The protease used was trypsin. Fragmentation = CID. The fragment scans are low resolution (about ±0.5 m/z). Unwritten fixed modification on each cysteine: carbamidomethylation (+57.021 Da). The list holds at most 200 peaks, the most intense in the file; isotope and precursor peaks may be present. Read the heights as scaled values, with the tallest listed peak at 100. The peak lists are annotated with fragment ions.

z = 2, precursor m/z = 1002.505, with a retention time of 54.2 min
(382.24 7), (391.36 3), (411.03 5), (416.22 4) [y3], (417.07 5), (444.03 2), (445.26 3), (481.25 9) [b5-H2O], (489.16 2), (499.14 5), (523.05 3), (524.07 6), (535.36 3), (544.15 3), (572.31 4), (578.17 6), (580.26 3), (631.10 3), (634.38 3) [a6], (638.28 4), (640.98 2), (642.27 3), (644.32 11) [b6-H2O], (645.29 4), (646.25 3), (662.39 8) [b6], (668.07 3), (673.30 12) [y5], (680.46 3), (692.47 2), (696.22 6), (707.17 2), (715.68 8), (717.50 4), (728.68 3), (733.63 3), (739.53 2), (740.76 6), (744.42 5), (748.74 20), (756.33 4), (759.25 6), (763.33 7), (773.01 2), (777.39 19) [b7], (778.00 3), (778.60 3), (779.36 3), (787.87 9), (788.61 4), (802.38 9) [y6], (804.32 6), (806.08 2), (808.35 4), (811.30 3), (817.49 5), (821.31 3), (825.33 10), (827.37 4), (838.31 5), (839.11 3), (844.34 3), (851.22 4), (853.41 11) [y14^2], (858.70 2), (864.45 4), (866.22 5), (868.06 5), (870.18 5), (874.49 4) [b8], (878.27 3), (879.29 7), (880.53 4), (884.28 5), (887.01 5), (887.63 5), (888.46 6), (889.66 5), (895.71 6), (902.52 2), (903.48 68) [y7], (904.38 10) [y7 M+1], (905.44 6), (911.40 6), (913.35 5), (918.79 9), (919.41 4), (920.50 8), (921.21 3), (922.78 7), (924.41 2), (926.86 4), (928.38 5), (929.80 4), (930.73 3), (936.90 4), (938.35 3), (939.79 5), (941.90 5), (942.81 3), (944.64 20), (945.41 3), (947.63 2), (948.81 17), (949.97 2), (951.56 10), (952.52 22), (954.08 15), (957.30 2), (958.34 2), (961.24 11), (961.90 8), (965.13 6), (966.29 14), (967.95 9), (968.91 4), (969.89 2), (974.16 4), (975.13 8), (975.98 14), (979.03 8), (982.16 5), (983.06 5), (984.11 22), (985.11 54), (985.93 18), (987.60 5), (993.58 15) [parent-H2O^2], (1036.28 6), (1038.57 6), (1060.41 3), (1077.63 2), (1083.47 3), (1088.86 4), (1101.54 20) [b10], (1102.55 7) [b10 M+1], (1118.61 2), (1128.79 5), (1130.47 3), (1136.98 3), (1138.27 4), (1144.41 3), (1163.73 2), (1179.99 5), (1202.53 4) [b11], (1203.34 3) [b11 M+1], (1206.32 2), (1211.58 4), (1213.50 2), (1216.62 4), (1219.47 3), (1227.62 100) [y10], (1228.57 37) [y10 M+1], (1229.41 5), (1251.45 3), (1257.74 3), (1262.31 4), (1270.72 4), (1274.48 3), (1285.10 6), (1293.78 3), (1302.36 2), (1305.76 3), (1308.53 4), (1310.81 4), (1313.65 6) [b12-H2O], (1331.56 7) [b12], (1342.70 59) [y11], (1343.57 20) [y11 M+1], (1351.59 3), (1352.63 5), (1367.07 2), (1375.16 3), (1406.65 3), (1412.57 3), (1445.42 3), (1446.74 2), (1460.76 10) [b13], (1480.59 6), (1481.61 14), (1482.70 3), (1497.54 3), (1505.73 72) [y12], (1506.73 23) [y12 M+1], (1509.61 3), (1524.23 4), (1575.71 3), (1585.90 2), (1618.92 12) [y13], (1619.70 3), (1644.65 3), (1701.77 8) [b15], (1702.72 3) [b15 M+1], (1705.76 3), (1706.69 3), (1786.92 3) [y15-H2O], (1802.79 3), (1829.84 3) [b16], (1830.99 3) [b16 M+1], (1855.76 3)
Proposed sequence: AQVSIYDPQVTEEQIQR
Confidence in the match: 0.99
Molecular formula: C86H138N24O31
Matched intensity: 40%
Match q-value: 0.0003
Measured neutral mass: 2002.995 Da